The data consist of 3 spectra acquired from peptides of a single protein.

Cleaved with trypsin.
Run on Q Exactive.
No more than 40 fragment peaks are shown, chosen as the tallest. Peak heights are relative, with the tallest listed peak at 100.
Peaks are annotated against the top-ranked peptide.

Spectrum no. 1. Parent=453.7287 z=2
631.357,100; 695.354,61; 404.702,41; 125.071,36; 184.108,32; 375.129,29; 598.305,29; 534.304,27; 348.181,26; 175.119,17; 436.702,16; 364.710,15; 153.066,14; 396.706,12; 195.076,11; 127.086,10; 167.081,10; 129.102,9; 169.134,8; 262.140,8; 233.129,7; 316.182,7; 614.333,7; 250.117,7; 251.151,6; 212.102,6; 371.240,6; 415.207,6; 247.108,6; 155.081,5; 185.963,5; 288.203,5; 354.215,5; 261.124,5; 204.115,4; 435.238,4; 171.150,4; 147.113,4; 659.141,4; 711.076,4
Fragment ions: 175.119 y1 +R; 288.203 y2 +I; 435.238 y3 +M[Oxidation]; 598.305 y4 +Y; 695.354 y5 +P; 348.181 y5++; 396.706 y6++ +P; 212.102 b2 +NP; 371.240 y3-CH4SO; 534.304 y4-CH4SO; 631.357 y5-CH4SO; 316.182 y5-CH4SO++; 364.710 y6-CH4SO++; 195.076 b2-NH3; 184.108 a2
Assignment: NPPYM[Oxidation]IR
Confidence: confident, 99%
Runners-up: none

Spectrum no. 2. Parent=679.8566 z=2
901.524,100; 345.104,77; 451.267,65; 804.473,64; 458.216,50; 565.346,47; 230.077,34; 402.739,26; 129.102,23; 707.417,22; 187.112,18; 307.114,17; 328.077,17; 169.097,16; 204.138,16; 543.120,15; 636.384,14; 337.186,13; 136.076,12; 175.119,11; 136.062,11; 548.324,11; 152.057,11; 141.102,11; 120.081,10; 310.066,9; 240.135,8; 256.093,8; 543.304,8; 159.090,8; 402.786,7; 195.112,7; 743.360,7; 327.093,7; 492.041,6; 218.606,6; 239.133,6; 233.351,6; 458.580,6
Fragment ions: 565.346 y5; 636.384 y6 +A; 707.417 y7 +A; 804.473 y8 +P; 402.739 y8++; 901.524 y9 +P; 451.267 y9++; 230.077 b2 +DN; 345.104 b3 +D; 548.324 y5-NH3; 327.093 b3-H2O; 328.077 b3-NH3; 141.102 internal-PA-CO; 169.097 internal-PA; 195.112 internal-PP; 240.135 internal-PAA; 337.186 internal-PPAA
Assignment: DNDLPPAAPPVRP
Confidence: confident, 99%
Runners-up: none

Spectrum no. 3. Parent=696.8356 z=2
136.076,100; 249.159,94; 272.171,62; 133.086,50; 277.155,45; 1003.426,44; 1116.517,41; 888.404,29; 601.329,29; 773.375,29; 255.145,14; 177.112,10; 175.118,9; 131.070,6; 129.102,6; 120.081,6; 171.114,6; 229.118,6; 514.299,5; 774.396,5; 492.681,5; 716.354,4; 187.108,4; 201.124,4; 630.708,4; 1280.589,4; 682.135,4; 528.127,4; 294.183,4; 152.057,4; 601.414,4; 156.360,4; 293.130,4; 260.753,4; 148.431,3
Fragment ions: 175.118 y1 +R; 272.171 y2 +P; 514.299 y4 +IE; 601.329 y5 +S; 716.354 y6 +D; 773.375 y7 +G; 888.404 y8 +D; 1003.426 y9 +D; 1116.517 y10 +L; 277.155 b2 +LY; 255.145 y2-NH3; 249.159 a2; 201.124 internal-SI; 229.118 internal-LD; 136.076 imm Y
Assignment: LYLDDGDSIEPR
Confidence: confident, 99%
Runners-up: none

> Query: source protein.
Probable alpha/beta-glucosidase agdC (agdC, Q4WRH9, Aspergillus fumigatus).

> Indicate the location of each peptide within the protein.
DNDLPPAAPPVRP (443-455), NPPYMIR (492-498), LYLDDGDSIEPR (797-808).

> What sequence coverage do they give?
32 of 881 amino acid residues (4%).